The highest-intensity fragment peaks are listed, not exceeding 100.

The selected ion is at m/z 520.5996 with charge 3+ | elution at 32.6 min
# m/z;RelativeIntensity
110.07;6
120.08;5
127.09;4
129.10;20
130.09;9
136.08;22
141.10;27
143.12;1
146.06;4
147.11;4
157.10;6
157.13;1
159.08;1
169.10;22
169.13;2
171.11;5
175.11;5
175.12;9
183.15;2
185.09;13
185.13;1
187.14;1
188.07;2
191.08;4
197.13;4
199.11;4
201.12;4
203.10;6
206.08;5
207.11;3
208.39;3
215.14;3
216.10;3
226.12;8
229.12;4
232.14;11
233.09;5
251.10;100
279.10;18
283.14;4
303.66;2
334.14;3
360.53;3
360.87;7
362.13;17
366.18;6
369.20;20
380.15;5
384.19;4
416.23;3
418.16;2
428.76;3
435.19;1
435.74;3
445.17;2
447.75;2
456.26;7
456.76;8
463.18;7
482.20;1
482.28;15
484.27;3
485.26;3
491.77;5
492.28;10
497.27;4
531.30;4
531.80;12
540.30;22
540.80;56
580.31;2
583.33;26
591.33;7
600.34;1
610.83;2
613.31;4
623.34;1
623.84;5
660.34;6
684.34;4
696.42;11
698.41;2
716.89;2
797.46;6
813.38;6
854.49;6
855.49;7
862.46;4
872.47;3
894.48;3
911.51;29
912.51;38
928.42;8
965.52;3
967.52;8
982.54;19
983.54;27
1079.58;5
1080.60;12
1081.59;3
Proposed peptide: DYTTPAGGTLTLHGR (prob. 0.99)
Mods: none
Molecular formula: C67H106N20O23
Calculated mass: 1558.7740 Da
Mass error: +1.9 ppm
Explained intensity: 57%
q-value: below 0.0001
Protein match: Malate synthase G (glcB, A0AAW3NCS4)
Protein positions: 316-330
Order not shown by the fragments: D1-Y2
What each peak is:
| m/z | ion |
|---|---|
| 110.07 | imm(H) |
| 136.08 | imm(Y) |
| 141.10 | PA-CO internal |
| 159.08 | GT internal |
| 169.10 | PA internal |
| 171.11 | TP-CO internal |
| 175.11 | TT-CO internal |
| 175.12 | y1 |
| 185.09 | TT-H2O internal |
| 187.14 | TL-CO internal |
| 197.13 | TL-H2O internal |
| 199.11 | TP internal |
| 203.10 | TT internal |
| 215.14 | TL internal |
| 216.10 | GGT internal |
| 226.12 | PAG internal |
| 232.14 | y2 |
| 251.10 | a2 |
| 279.10 | b2 |
| 283.14 | PAGG internal |
| 362.13 | b3-H2O |
| 369.20 | y3 |
| 380.15 | b3 |
| 384.19 | PAGGT internal |
| 456.26 | y9 2+ |
| 463.18 | b4-H2O |
| 482.28 | y4 |
| 491.77 | y10 2+ |
| 497.27 | PAGGTL internal |
| 531.30 | y11-H2O 2+ |
| 540.30 | y11 2+ |
| 583.33 | y5 |
| 696.42 | y6 |
| 797.46 | y7 |
| 854.49 | y8 |
| 894.48 | y9-NH3 |
| 911.51 | y9 |
| 965.52 | y10-NH3 |
| 982.54 | y10 |

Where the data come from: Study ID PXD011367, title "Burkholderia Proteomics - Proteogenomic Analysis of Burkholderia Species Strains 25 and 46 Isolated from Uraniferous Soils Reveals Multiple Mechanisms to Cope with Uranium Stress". The biological material was derived from Burkholderia sp. H5.7(2011). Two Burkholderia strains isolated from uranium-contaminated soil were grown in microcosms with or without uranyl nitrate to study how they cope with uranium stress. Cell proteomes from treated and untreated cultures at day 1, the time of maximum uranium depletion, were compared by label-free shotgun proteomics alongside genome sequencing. Sample conditions: strain: SRS-46; genome: SAMN08567954; material: cells; treatment: uranyl nitrate; dose: 1000 µM uranium; time: 1 day; medium: 4 M medium with 0.04% yeast extract. The proteins underwent trypsin digestion. Acquisition was done on Q Exactive.